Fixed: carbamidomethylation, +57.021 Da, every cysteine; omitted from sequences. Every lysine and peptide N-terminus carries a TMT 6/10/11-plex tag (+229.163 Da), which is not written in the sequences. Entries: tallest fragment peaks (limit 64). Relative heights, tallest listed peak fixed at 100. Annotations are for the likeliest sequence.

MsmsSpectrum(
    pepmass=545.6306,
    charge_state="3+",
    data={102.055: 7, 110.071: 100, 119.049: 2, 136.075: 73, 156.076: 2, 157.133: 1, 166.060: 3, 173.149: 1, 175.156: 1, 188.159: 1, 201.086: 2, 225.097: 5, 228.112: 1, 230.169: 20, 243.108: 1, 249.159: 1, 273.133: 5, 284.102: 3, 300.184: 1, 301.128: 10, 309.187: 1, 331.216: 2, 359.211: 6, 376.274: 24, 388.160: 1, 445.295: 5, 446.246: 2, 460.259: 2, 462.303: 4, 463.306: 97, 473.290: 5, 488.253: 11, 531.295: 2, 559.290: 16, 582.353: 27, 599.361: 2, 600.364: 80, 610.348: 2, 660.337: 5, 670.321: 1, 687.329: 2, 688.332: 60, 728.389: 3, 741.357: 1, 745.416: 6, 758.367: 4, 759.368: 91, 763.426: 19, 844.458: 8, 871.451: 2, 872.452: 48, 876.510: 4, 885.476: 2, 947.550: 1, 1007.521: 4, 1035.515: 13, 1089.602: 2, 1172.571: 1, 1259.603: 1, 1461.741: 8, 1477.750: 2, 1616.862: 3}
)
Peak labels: immonium E at 102.055; immonium H at 110.071; immonium Y at 136.075; int(EA) at 201.086; int(HS) at 225.097; cleaved tag at 230.169; int(YH-CO) at 273.133; int(YH) at 301.128; a1 at 331.216; b1 at 359.211; y1 at 376.274; int(YHS) at 388.160; y2-H2O at 445.295; a2 at 460.259; y2 at 463.306; b2 at 488.253; a3 at 531.295; b3 at 559.290; y3-H2O at 582.353; y3 at 600.364; a4 at 660.337; b4-H2O at 670.321; b4 at 688.332; b5-H2O at 741.357; y4-H2O at 745.416; b5 at 759.368; y4 at 763.426; a6 at 844.458; b6 at 872.452; y5 at 876.510; y6 at 947.550; a7 at 1007.521; b7 at 1035.515; b8 at 1172.571; b9 at 1259.603
Possible sequences:
- EEAEALYHSK (0.99)
Molecular formula: C67[13C]8H117N15[15N]2O23
Calculated monoisotopic mass: 1633.8717 Da
Protein match: Keratin, type II cytoskeletal 2 epidermal (KRT2, P35908)
Neutral mass: 1633.870 Da
Residues the ladder does not order: none

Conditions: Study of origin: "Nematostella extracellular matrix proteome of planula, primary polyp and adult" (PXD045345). In terms of species, the sample is from Nematostella vectensis. Sample conditions: material: decellularized mesoglea (extracellular matrix). Digestion of the proteins employed trypsin. Acquired on Q Exactive.